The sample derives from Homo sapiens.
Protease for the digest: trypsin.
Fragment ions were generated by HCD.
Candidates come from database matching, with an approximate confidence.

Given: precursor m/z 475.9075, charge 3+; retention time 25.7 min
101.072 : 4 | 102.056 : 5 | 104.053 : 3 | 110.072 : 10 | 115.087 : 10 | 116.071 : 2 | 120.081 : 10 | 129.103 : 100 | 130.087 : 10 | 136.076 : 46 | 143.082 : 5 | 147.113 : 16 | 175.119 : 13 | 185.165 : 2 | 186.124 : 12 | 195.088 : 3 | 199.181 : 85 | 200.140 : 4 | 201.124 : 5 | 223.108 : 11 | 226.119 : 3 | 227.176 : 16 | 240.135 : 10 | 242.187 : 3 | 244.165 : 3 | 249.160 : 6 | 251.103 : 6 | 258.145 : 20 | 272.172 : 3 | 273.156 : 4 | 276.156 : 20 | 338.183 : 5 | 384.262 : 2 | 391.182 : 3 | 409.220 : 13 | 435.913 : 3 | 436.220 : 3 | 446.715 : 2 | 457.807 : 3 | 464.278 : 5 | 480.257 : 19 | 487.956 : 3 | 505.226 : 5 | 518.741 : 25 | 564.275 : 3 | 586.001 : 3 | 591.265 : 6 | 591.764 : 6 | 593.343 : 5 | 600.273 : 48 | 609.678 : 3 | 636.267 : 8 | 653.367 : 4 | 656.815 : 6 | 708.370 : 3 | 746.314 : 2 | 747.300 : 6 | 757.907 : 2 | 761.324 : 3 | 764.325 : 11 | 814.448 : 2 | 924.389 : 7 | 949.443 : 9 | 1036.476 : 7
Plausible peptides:
1. LIYSGKQMNDEK (prob. 0.99)
Chemical formula: C61H100N16O21S; Calculated mass: 1424.6970 Da; Mass error: +2.6 ppm; Share of listed intensity explained: 74%; Order not fixed by the main ion series: none
Assignments:
147.113: y1
276.156: y2
391.182: y3
505.226: y4
636.267: y5
764.325: y6
446.715: y7 2+
949.443: y8
1036.476: y9
518.741: y9 2+
600.273: y10 2+
656.815: y11 2+
227.176: b2
129.103: y1-H2O
130.087: y1-NH3
258.145: y2-H2O
746.314: y6-H2O
747.300: y6-NH3
591.265: y10-H2O 2+
591.764: y10-NH3 2+
199.181: a2
186.124: GK internal
223.108: YS-CO internal
251.103: YS internal
273.156: SGK internal
436.220: YSGK internal
101.072: immonium Q
102.056: immonium E
104.053: immonium M
136.076: immonium Y
Likely co-fragmented peptide: AAKLKEKYEKDIAAYR, 4+, precursor 475.02. Ions: b2 143.082, y1 175.119, y2 338.183, b4 384.262, y3 409.220, y4 480.257, y5 593.343, y6 708.370